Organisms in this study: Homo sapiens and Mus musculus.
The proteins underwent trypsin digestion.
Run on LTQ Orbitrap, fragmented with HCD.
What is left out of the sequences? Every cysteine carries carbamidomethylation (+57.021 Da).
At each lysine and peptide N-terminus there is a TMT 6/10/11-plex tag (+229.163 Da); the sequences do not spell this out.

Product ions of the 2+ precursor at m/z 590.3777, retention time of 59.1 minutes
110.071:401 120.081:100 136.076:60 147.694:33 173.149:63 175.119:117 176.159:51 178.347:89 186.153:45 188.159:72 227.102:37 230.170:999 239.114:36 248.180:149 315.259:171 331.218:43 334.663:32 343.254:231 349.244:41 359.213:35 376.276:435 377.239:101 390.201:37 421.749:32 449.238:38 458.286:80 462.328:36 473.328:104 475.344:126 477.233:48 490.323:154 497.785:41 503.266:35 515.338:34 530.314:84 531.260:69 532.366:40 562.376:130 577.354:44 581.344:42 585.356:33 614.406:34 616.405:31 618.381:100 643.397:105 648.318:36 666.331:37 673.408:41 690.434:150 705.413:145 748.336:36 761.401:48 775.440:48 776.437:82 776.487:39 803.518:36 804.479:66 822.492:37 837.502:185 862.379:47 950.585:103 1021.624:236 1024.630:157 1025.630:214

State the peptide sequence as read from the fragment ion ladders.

Precursor neutral mass is 1178.741 Da (m/z 590.3777, charge state 2+).

y ladder, starting at 19.018 for water plus a proton, read from the C-terminus:
y1 376.276: +357.258 = K(+229.16)
y2 475.344: +99.068 = V
y3 532.366: +57.022 = G
y5 690.434: +158.068 = possibly A + S, or G + T
y6 803.518: +113.084 = L/I
From the final y ion to the whole peptide (MH+): 376.23 = F with the terminal +229.16

Reading the b ions from the N-terminus, with a proton (1.007) as the start:
b1 377.239: +376.232 = F with the terminal +229.16
b2 490.323: +113.084 = L/I
b3 577.354: +87.031 = S
b? 705.413: +128.059 = possibly Q, or A + G
b? 804.479: +99.066 = V
Last b ion to MH+ minus water: 357.26 = K(+229.16)

Between the cleavages of b 577.354 and y 532.366, by the precursor mass: 71.04 = A

It matches FLSAGVK, which is 1178.743 Da by calculation. The masses do not tell L from I, so that choice is not read from the ladders.

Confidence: 0.99
Labelled peaks: 120.081 [immonium F]; 230.170 [cleaved tag]; 349.244 [a1]; 376.276 [y1]; 377.239 [b1]; 462.328 [a2]; 475.344 [y2]; 490.323 [b2]; 515.338 [y3-NH3]; 532.366 [y3]; 577.354 [b3]; 673.408 [y5-NH3]; 690.434 [y5]; 705.413 [b5]; 776.487 [a6]; 803.518 [y6]; 804.479 [b6]